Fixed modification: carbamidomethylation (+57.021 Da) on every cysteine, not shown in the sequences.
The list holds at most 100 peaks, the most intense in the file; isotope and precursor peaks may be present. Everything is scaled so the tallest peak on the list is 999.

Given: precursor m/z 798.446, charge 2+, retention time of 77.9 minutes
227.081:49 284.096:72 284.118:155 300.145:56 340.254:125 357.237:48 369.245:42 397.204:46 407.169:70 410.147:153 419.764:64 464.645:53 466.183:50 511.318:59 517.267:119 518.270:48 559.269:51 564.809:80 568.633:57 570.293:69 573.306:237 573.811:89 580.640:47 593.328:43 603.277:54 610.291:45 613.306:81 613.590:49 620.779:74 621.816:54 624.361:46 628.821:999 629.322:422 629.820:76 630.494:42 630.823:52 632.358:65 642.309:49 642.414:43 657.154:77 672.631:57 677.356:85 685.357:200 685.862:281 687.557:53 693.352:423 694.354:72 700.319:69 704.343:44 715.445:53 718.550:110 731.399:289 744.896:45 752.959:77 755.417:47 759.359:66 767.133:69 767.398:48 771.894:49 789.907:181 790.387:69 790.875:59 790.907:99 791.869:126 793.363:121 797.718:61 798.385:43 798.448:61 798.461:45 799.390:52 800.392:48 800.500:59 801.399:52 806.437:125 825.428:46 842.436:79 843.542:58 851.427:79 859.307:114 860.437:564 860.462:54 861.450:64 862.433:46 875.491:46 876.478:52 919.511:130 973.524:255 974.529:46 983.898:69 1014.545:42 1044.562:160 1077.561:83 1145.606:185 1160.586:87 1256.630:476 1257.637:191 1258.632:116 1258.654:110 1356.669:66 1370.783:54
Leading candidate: LLLPDAIETLDNLR - 99%
PTMs: none
Elemental formula: C71H122N18O23
Cleavages seen: 7 of 13
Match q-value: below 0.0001
Precursor neutral mass: 1594.877 Da
Stretches of unproven order: P4-D5, T9-L10, D11-R14
Peak assignments:
517.267 → y4
731.399 → y6
860.437 → y7
973.524 → y8
1044.562 → y9
1256.630 → y11
628.821 → y11^2
685.357 → y12^2
340.254 → b3
842.436 → y7-H2O
798.448 → p^2
397.204 → int LPDA
518.270 → y4 M+1
629.322 → y11^2 M+1
629.820 → y11^2 M+2
685.862 → y12^2 M+1
974.529 → y8 M+1
1257.637 → y11 M+1
1258.632 → y11 M+2

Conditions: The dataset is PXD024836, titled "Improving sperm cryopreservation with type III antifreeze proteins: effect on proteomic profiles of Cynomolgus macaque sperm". Proteins were cut into peptides with trypsin. Acquisition was done on timsTOF Pro.